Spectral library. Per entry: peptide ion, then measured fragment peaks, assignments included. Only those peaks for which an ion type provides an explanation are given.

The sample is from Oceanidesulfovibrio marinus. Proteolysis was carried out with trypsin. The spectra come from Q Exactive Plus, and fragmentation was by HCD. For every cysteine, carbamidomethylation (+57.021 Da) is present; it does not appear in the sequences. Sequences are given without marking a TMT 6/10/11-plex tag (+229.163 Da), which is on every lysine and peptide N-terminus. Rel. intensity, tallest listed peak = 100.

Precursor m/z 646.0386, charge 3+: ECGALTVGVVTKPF
102.055 13 E immonium
120.081 19 F immonium
230.170 100 tag ion
258.143 11 int(TVG)
263.138 97 y2
540.370 25 int(VTK-H2O)
558.380 13 int(VTK)
620.396 14 y3
721.444 33 y4
760.385 38 b5
820.514 16 y5
837.488 27 b12++
843.422 29 b6-H2O
861.432 36 b6
976.603 13 y7
1017.522 55 b8
1116.593 11 b9
Confidence in the match: very strong, 99%